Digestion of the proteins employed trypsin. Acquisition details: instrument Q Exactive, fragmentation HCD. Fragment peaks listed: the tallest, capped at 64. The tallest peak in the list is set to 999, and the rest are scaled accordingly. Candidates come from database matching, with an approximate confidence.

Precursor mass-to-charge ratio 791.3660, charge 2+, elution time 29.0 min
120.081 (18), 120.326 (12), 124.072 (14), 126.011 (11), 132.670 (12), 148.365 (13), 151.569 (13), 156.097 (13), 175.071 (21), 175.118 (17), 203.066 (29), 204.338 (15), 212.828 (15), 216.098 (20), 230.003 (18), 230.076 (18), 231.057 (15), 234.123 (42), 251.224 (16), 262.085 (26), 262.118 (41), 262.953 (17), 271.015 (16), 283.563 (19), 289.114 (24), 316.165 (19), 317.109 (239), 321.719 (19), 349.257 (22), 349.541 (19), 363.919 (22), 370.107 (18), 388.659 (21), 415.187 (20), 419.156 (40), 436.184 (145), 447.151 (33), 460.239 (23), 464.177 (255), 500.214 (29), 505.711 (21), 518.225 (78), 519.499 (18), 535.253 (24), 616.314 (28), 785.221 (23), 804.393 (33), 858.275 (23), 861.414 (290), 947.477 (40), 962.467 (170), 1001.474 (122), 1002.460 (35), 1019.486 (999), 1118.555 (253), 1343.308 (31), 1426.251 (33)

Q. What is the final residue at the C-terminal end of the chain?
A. Arginine, written R.

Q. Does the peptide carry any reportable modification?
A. Modifications to report: none.

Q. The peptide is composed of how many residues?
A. 16 residues.

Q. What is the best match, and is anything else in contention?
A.
1) SDNFVGTGSTNAANAR | 99%

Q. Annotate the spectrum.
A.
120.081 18 imm F
120.326 12 ?
124.072 14 ?
126.011 11 ?
132.670 12 ?
148.365 13 ?
151.569 13 ?
156.097 13 ?
175.071 21 a2
175.118 17 y1
203.066 29 b2
204.338 15 ?
212.828 15 ?
216.098 20 int TN
230.003 18 ?
230.076 18 int DN
231.057 15 ?
234.123 42 int NF-CO
251.224 16 ?
262.085 26 ?
262.118 41 int NF
262.953 17 ?
271.015 16 ?
283.563 19 ?
289.114 24 a3
316.165 19 ?
317.109 239 b3
321.719 19 ?
349.257 22 ?
349.541 19 ?
363.919 22 ?
370.107 18 ?
388.659 21 ?
415.187 20 ?
419.156 40 ?
436.184 145 a4
447.151 33 b4-NH3
460.239 23 ?
464.177 255 b4
500.214 29 ?
505.711 21 ?
518.225 78 ?
519.499 18 ?
535.253 24 ?
616.314 28 y6
785.221 23 ?
804.393 33 y8
858.275 23 ?
861.414 290 y9
947.477 40 ?
962.467 170 y10
1001.474 122 y11-H2O
1002.460 35 y11-NH3
1019.486 999 y11
1118.555 253 y12
1343.308 31 ?
1426.251 33 ?

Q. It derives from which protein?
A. Pyruvate-binding protein (THSYN_30795, A0A2K8UI93), residues 174 to 189.

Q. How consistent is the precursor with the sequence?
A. Computed m/z 791.3662, giving -0.3 ppm error.